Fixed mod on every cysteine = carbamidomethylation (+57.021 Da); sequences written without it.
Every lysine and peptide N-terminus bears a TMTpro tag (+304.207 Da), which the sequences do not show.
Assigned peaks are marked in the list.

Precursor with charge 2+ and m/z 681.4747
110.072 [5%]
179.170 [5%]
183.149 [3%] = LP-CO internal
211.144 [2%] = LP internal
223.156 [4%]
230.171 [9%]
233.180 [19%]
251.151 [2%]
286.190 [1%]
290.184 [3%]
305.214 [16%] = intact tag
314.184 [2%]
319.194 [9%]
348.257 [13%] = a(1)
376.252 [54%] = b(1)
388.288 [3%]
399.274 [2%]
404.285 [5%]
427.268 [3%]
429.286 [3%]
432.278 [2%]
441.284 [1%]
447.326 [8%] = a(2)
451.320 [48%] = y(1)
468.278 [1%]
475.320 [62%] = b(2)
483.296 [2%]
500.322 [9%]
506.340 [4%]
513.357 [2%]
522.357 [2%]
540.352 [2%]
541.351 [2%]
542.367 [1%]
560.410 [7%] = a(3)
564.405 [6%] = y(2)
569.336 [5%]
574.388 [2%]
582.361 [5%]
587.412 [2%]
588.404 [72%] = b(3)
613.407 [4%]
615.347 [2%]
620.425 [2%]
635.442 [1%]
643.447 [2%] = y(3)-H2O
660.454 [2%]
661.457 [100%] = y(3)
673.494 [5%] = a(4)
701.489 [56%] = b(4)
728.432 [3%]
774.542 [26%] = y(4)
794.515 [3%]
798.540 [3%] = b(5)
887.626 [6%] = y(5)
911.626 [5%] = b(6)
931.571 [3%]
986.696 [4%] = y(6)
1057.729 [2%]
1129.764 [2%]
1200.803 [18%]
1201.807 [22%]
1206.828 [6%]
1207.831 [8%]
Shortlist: {"AVILPIK": "99%"}
PTMs: only the fixed ones
Calculated monoisotopic mass: 1360.9303 Da
Mass error: +3.3 ppm
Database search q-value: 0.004
Cleavage: one end was not made by the enzyme
Order taken from the database: none

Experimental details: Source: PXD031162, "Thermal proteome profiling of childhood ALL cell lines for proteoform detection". Material from Homo sapiens was analysed. Experimental condition: material: cells; health: childhood B cell precursor acute lymphoblastic leukemia; extract: soluble protein after heat treatment; fraction: 56. Digestion of the proteins employed trypsin. MS2 spectra: HCD, acquired on Q Exactive HF.